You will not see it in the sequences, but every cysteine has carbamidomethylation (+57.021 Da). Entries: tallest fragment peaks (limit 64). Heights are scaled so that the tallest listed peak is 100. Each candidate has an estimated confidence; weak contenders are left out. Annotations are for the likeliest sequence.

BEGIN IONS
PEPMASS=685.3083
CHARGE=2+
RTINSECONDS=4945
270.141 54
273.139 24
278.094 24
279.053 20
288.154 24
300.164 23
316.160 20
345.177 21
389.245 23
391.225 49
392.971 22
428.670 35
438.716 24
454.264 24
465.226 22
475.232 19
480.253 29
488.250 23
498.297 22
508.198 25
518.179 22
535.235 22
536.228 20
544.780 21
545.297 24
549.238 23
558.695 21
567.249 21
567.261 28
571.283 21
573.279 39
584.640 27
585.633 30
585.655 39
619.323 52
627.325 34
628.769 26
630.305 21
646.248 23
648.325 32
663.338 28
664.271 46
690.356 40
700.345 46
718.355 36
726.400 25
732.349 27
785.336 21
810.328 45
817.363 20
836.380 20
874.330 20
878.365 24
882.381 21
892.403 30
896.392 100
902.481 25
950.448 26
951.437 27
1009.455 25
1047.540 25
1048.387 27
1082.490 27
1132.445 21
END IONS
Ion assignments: 567.261 is y_5, 896.392 is y_8, 1082.490 is y_9, 288.154 is b_3, 571.283 is b_5, 950.448 is b_8, 270.141 is b_3-H2O
Putative IDs:
  SSLWPMTFGLAC, 65%

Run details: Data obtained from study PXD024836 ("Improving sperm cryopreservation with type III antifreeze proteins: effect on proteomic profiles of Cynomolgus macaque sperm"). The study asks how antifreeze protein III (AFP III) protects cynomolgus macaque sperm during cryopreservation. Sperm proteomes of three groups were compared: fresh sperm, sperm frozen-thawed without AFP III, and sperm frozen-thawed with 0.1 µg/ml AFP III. Conditions of this sample: organism: Macaca fascicularis; material: sperm. Digest: trypsin. Spectra from timsTOF Pro.